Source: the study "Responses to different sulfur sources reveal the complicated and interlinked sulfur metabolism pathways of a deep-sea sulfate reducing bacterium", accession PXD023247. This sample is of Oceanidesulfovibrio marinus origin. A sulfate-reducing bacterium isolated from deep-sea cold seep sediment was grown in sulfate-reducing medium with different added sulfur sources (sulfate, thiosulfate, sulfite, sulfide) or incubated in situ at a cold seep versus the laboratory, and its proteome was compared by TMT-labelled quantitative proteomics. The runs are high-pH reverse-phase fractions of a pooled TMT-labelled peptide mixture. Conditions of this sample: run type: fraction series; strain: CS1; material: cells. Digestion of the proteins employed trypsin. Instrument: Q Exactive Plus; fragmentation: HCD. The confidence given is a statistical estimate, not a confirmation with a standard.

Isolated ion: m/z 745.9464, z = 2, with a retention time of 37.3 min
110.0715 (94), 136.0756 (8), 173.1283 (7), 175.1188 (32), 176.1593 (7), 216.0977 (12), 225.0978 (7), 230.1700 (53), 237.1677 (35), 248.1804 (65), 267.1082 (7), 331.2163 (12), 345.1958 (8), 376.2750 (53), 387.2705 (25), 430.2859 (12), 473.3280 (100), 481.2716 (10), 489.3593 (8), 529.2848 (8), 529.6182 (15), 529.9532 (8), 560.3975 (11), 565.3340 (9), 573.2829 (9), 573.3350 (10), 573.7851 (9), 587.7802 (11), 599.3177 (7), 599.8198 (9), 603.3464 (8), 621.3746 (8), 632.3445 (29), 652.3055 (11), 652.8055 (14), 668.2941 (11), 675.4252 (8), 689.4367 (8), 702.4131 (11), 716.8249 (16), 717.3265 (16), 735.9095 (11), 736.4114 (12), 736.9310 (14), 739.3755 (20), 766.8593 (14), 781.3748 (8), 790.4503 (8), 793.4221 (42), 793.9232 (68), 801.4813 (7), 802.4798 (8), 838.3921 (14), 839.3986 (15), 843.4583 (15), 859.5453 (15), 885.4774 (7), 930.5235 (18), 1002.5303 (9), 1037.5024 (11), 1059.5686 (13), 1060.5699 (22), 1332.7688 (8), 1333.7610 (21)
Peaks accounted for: y1 at 376.2750; y2 at 489.3593; y3 at 560.3975; y4 at 689.4367; y6 at 859.5453; b1 at 331.2163; b2 at 430.2859; b4 at 632.3445; b8 at 1002.5303; tag ion at 230.1700
Candidate sequences:
1) [TMT6plex]-TVSDAVEALK[TMT6plex], 0.90
PTMs: a TMT 6/10/11-plex tag on the N-terminus and a TMT 6/10/11-plex tag on K10
Molecular formula: C60[13C]8H117N13[15N]2O21
Theoretical neutral mass: 1489.8758 Da
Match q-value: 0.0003
Protein's organism: Oceanidesulfovibrio marinus
Precursor neutral mass: 1489.878 Da
Probably co-isolated: [TMT6plex]-DYC[Carbamidomethyl]LGPTHEEVVTDLVR, 3+, precursor 744.71. Ions: y1 at 175.1188; y3 at 387.2705; y5 at 603.3464; b3 at 668.2941; y6 at 702.4131; b4 at 781.3748; y7 at 801.4813; b5 at 838.3921; y8 at 930.5235; y9 at 1059.5686